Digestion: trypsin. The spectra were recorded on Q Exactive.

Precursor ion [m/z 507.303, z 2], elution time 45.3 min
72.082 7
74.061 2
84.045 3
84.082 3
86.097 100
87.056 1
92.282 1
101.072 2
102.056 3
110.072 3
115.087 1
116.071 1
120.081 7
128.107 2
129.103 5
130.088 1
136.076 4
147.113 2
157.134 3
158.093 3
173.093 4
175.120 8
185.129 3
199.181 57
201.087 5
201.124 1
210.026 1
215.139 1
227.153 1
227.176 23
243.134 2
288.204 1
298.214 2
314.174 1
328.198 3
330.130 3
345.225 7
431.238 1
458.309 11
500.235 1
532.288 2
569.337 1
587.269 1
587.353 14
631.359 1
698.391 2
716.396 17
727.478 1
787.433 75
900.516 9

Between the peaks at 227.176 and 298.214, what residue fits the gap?
Here the gap is 71.038, a match for alanine (A) with its residue mass of 71.037.

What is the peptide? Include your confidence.
LLAEELGLR
Probability correct: 0.99

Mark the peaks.
mz,ion
175.120,y(1)
288.204,y(2)
345.225,y(3)
458.309,y(4)
587.353,y(5)
716.396,y(6)
787.433,y(7)
900.516,y(8)
227.176,b(2)
298.214,b(3)
158.093,y(1)-17
328.198,y(3)-17
569.337,y(5)-18
698.391,y(6)-18
199.181,a(2)
157.134,internal-LA-28
173.093,internal-AE-28
185.129,internal-LA
201.087,internal-AE
215.139,internal-EL-28
243.134,internal-EL
314.174,internal-LAE
330.130,internal-AEE
84.045,imm E-18
86.097,imm L/I
102.056,imm E

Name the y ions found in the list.
y1, y2, y3, y4, y5, y6, y7 and y8.